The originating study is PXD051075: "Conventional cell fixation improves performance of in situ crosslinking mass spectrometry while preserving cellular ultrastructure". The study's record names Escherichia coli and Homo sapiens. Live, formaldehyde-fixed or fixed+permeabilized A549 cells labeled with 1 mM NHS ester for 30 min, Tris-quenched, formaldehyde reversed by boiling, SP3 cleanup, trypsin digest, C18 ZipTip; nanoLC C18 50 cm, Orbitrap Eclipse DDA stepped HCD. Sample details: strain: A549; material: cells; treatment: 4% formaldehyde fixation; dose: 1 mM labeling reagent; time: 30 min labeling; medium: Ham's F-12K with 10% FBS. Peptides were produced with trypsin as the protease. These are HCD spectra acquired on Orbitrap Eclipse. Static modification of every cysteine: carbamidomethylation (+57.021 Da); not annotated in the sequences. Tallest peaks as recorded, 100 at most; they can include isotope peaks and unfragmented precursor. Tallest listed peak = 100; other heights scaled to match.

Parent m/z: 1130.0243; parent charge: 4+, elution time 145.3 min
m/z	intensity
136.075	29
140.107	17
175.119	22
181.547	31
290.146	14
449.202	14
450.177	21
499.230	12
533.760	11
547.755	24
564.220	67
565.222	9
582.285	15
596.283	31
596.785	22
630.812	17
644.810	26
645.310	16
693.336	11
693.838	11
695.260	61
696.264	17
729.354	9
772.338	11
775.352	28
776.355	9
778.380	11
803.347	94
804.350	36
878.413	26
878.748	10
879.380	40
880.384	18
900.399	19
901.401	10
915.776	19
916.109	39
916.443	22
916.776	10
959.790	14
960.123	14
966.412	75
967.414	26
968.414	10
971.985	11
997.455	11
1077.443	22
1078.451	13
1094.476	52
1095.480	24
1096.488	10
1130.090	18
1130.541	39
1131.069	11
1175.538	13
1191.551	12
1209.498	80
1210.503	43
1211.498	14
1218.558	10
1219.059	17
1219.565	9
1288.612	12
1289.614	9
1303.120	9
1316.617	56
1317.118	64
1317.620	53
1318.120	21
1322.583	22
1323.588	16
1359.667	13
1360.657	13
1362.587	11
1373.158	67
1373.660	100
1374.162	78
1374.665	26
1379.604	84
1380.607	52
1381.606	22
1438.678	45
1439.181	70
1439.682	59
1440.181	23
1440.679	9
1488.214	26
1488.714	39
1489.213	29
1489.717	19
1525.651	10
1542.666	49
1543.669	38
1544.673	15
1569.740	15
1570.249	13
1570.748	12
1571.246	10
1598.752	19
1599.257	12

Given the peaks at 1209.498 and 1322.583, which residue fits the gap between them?
Taking the difference yields 113.085, in agreement with leucine or isoleucine (L/I), residue mass 113.084.

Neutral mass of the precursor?
4516.068 Da, the result of (m/z minus 1.00728) times 4.

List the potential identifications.
1) YGPQYGHPPPPPPPPEYGPHADSPVLMVYGLDQSK[Propionyl]MNCDR 0.90

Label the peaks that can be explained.
136.075 [Y immonium]; 175.119 [y1]; 290.146 [y2]; 449.202 [internal YGLD]; 450.177 [y3]; 499.230 [b9^2]; 547.755 [b10^2]; 564.220 [y4]; 565.222 [y4 iso1]; 596.283 [b11^2]; 596.785 [b11^2 iso1]; 644.810 [b12^2]; 645.310 [b12^2 iso1]; 693.336 [b13^2]; 693.838 [b13^2 iso1]; 695.260 [y5]; 696.264 [y5 iso1]; 775.352 [a7]; 776.355 [a7 iso1]; 803.347 [b7]; 804.350 [b7 iso1]; 879.380 [y6]; 880.384 [y6 iso1]; 900.399 [b8]; 901.401 [b8 iso1]; 915.776 [b26^3]; 916.109 [b26^3 iso1]; 916.443 [b26^3 iso2]; 916.776 [b26^3 iso3]; 966.412 [y7]; 967.414 [y7 iso1]; 968.414 [y7 iso2]; 997.455 [b9]; 1077.443 [y8-17]; 1078.451 [y8-17 iso1]; 1094.476 [y8]; 1095.480 [y8 iso1]; 1096.488 [y8 iso2]; 1191.551 [b11]; 1209.498 [y9]; 1210.503 [y9 iso1]; 1211.498 [y9 iso2]; 1218.558 [b23^2]; 1219.059 [b23^2 iso1]; 1219.565 [b23^2 iso2]; 1288.612 [b12]; 1289.614 [b12 iso1]; 1316.617 [b25^2]; 1317.118 [b25^2 iso1]; 1317.620 [b25^2 iso2]; 1318.120 [b25^2 iso3]; 1322.583 [y10]; 1323.588 [y10 iso1]; 1362.587 [y11-17]; 1373.158 [b26^2]; 1373.660 [b26^2 iso1]; 1374.162 [b26^2 iso2]; 1374.665 [b26^2 iso3]; 1379.604 [y11]; 1380.607 [y11 iso1]; 1381.606 [y11 iso2]; 1438.678 [b27^2]; 1439.181 [b27^2 iso1]; 1439.682 [b27^2 iso2]; 1440.181 [b27^2 iso3]; 1488.214 [b28^2]; 1488.714 [b28^2 iso1]; 1489.213 [b28^2 iso2]; 1489.717 [b28^2 iso3]; 1525.651 [y12-17]; 1542.666 [y12]; 1543.669 [y12 iso1]; 1544.673 [y12 iso2]; 1569.740 [b29^2]; 1570.249 [b29^2 iso1]; 1570.748 [b29^2 iso2]; 1571.246 [b29^2 iso3]

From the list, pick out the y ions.
y1, y2, y3, y4, y5, y6, y7, y8, y9, y10, y11 and y12.

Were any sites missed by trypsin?
No, none.

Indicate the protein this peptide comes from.
Heterogeneous nuclear ribonucleoprotein L (HNRNPL, P14866, Homo sapiens), residues 359 to 398.